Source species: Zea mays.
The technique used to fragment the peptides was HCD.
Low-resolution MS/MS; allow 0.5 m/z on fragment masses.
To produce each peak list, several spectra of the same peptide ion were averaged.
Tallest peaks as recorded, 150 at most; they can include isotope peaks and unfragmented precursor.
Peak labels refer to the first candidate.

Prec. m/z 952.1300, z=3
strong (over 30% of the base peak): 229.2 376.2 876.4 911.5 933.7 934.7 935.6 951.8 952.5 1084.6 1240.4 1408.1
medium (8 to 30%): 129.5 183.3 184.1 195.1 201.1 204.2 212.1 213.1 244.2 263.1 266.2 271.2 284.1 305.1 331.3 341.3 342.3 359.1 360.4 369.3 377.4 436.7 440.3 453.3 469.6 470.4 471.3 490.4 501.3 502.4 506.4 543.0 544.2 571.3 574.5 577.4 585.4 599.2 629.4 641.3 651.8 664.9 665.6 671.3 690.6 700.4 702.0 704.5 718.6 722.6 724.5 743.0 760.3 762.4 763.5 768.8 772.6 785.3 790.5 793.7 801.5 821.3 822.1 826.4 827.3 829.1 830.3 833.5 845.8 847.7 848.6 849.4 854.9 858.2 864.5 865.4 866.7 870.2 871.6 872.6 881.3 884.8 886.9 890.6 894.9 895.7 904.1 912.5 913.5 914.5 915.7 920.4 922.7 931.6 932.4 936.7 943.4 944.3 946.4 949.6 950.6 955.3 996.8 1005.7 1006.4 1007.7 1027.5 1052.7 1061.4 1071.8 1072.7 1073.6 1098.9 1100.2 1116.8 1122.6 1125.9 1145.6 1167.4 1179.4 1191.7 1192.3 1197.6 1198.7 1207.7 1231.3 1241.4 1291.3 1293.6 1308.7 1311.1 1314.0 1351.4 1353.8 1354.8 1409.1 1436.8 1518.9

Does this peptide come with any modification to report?
No, none to report.

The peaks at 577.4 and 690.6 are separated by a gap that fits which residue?
The match is leucine or isoleucine (L/I): gap 113.2, residue mass 113.1.

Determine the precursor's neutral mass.
Using (m/z − 1.00728) × 3, the mass is 2853.368 Da.

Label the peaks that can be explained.
  1240.4 y22 2+
  229.2 b2
  376.2 b3
  1084.6 y10
  1408.1 y13
  876.4 y23 3+
  577.4 y5
  690.6 y6
  1005.7 y18 2+
  571.3 b5-NH3
  440.3 y4
  955.3 y17 2+
  724.5 b12 2+
  1191.7 y21 2+
  890.6 y8 or y16 2+
  872.6 y8-H2O
  1314.0 y23 2+
  768.8 y14 2+
  266.2 y2-H2O
  1409.1 y13 iso1
  704.5 y13 2+

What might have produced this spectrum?
NNFPDQETEEDQPIIGHSIIHGVHK
Chance of being right: 0.99

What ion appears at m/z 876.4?
Ion: y23 3+. m/z: 876.4. Corresponds to the last 23 residues (FPDQETEEDQPIIGHSIIHGVHK), charge 3+.

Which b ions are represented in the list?
b2, b3 and b12.

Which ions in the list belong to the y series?
y4, y5, y6, y10, y13, y14, y17, y18, y21, y22 and y23.